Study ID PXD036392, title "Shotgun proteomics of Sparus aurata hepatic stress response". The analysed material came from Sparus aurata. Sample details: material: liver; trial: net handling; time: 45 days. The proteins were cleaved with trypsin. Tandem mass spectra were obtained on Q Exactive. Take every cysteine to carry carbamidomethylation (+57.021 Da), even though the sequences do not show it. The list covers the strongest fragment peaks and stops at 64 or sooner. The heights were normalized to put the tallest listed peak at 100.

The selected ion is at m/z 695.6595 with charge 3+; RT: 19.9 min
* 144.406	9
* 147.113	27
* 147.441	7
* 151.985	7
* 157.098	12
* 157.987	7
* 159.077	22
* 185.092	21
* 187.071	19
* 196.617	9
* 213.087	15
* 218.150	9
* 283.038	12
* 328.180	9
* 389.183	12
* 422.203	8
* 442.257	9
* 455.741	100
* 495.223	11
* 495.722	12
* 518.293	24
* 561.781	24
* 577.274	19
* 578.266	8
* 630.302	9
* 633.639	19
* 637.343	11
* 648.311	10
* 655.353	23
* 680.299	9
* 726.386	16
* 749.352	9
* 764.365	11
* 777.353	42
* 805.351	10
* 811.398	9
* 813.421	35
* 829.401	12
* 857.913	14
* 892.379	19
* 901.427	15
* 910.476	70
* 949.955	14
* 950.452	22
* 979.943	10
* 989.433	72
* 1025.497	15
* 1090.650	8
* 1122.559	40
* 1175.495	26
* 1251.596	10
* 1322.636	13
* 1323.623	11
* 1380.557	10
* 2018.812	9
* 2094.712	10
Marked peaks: 147.11 (y1), 218.15 (y2), 518.29 (y5), 655.35 (y6), 328.18 (y6(2+)), 726.39 (y7), 813.42 (y8), 910.48 (y9), 455.74 (y9(2+)), 1025.50 (y10), 1122.56 (y11), 561.78 (y11(2+)), 1251.60 (y12), 1322.64 (y13), 829.40 (y16(2+)), 857.91 (y17(2+)), 901.43 (y18(2+)), 949.96 (y19(2+)), 633.64 (y19(3+)), 187.07 (b2), 1175.50 (b12), 680.30 (b14(2+)), 637.34 (y6-H2O), 159.08 (a2), 157.10 (internal PS-CO), 185.09 (internal PS), 213.09 (internal DP), 577.27 (internal PSGPTH), 950.45 (y19(2+) M+1)
Proposed sequence: ADPSGPTHAEPDPSAHTQAAK, 99%
Elemental formula: C87H133N27O33
Calculated mass: 2083.9559 Da
Precursor error: +0.4 ppm
Share of listed intensity explained: 65%
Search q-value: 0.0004
From protein: ASPSCR1 tether for SLC2A4, UBX domain containing (aspscr1, A0A671TLF3)
Residues: 574-594
Measured neutral mass: 2083.957 Da
Stretches of unproven order: A1-D2, P6-H8, T17-A19